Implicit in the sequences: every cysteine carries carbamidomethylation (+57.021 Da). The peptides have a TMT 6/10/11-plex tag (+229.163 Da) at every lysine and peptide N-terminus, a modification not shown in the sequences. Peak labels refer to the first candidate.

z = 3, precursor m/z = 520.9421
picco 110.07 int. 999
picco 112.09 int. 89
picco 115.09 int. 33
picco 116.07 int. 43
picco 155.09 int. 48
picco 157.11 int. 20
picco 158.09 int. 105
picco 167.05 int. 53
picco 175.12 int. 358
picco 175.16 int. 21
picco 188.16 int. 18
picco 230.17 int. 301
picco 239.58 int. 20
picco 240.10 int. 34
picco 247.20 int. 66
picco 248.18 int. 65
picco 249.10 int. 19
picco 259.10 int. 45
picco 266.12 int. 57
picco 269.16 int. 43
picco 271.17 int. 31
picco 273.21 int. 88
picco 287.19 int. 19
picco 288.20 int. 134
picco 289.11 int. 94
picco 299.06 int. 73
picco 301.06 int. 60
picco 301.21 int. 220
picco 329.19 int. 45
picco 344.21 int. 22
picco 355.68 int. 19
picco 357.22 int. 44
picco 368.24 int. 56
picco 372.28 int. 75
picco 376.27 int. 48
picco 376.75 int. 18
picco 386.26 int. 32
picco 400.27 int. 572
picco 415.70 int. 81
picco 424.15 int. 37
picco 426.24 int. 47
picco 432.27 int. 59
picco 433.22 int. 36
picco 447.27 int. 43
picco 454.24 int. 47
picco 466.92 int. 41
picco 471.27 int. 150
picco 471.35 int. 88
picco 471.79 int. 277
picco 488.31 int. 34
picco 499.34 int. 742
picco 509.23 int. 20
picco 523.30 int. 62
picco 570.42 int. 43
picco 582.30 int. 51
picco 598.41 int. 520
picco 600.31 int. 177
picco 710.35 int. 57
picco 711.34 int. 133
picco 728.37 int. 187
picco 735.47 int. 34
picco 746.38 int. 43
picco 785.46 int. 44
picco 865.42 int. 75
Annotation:
110.07,immonium H
112.09,immonium R-NH3
157.11,y1-H2O
158.09,y1-NH3
175.12,y1
230.17,intact tag
266.12,int. HQ
271.17,y2-NH3
273.21,a1
288.20,y2
301.21,b1
357.22,y3-H3PO4
368.24,b5(2+)
372.28,a2
400.27,b2
432.27,b6(2+)
433.22,y7-H3PO4(2+)
471.27,y4-H3PO4
471.35,a3
499.34,b3
570.42,a4
598.41,b4
600.31,y5-H3PO4
728.37,y6-H3PO4
735.47,b5
865.42,y7-H3PO4
Possible identities:
1) AVVVHQENS[+79.9663]LR - secure
Share of listed intensity explained: 73%; Bond coverage: 8 of 10; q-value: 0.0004; Protein: Serine/threonine-protein phosphatase (CHLRE_01g050850v5, A0A2K3E839); Precursor neutral mass: 1559.804 Da; Order not fixed by the main ion series: E7-S9

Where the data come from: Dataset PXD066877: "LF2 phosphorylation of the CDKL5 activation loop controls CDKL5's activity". Sampled organism(s): Chlamydomonas reinhardtii. Sample conditions: method: TMT 6-plex, Q Exactive Plus. Digest: trypsin. Fragmentation technique: HCD.